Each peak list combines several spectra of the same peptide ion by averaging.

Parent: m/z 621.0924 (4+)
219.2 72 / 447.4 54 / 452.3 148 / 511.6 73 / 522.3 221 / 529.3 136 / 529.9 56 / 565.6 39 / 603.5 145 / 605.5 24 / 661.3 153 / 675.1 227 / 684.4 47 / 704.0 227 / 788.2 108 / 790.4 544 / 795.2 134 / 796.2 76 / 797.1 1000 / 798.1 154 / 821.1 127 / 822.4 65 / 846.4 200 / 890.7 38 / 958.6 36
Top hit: (+304.21)-ADVAEVC(+57.02)VQALQLEEAK(+304.21)
Estimated probability: 0.90
Formula: C93[13C]14H181N27[15N]2O35S
Intensity explained: 64%
Protein match: Uncharacterized protein At2g37660, chloroplastic (At2g37660, O80934)
Residues: 278-294
Residues whose order the peaks leave open: A1-A4, C7-Q9, A10-L11, L13-E15, A16-K17
Identified fragments: y2 522.3 | y5++ 447.4 | y6++ 511.6 | y8++ 603.5 | y11++ 797.1 | y12++ 846.4 | b4 661.3 | b5 790.4 | b12++ 795.2 | y11-H2O++ 788.2

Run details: Source organism: Arabidopsis thaliana. MS2 fragmentation method: CID. Fragment m/z values are accurate only to about 0.5.